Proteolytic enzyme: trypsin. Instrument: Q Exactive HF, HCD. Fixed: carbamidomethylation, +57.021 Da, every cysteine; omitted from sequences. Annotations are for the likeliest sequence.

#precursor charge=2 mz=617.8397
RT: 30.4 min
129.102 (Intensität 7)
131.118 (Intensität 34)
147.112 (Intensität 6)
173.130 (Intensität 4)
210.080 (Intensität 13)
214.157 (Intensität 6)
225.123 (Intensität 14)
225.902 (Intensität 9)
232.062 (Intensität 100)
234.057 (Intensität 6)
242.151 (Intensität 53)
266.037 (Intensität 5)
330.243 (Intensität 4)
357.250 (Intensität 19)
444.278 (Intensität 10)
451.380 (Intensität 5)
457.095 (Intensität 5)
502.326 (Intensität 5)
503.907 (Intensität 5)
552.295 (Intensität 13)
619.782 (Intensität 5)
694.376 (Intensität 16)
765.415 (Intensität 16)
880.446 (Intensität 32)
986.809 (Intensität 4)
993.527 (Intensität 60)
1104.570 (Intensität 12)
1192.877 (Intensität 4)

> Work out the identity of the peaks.
147.112 -> y1 | 357.250 -> y3 | 444.278 -> y4 | 694.376 -> y6 | 765.415 -> y7 | 880.446 -> y8 | 993.527 -> y9 | 242.151 -> b2 | 129.102 -> y1-H2O | 1104.570 -> y10-NH3 | 552.295 -> y10-H2O²⁺ | 225.123 -> b2-NH3 | 214.157 -> a2

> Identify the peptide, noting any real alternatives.
LQLDASYSPIK (99%)

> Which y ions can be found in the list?
y1, y3, y4, y6, y7, y8 and y9.

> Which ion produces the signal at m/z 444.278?
m/z 444.278 is assigned as y4, that is, the last 4 residues (SPIK), charge 1+.

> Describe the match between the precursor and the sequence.
Compared with the calculated m/z (617.8375), the error amounts to +3.5 ppm.